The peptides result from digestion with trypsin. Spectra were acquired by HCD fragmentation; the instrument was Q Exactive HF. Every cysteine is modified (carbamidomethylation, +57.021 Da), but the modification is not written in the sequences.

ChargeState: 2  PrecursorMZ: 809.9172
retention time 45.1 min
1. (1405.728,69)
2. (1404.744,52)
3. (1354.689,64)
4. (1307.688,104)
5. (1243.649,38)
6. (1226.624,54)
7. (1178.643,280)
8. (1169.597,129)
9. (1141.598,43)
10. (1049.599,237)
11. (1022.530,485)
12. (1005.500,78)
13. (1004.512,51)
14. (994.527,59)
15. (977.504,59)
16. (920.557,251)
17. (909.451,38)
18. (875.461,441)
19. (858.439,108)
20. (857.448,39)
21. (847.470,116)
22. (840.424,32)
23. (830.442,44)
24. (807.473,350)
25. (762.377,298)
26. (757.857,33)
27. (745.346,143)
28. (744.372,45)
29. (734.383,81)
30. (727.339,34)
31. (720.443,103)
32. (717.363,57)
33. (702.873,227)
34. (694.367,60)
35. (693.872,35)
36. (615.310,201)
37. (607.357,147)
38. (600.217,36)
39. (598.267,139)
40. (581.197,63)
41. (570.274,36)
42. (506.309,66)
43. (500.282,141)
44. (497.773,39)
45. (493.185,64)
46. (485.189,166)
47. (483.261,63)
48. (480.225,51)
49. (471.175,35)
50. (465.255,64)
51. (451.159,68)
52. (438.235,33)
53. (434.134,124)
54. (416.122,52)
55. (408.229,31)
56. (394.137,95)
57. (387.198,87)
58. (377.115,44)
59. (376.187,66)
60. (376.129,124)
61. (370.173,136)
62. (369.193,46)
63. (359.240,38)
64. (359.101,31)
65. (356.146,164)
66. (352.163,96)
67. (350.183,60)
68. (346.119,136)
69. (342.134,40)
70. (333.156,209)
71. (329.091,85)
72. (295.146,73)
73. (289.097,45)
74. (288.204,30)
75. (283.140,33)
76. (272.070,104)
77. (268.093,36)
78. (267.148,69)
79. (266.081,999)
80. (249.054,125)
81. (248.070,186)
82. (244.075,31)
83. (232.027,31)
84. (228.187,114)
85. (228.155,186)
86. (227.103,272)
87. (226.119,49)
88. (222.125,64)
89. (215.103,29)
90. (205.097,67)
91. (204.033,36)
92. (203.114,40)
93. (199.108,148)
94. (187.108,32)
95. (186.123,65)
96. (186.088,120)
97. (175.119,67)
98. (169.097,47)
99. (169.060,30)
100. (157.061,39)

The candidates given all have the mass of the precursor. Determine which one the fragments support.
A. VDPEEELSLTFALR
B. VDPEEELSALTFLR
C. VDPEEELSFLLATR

The answer is A, VDPEEELSLTFALR.

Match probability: 0.99
Fragment annotation: 175.119 = y1; 288.204 = y2; 359.240 = y3; 506.309 = y4; 607.357 = y5; 720.443 = y6; 807.473 = y7; 920.557 = y8; 1049.599 = y9; 1178.643 = y10; 1307.688 = y11; 1404.744 = y12; 702.873 = y12^2; 215.103 = b2; 693.872 = y12-H2O^2; 694.367 = y12-NH3^2; 187.108 = a2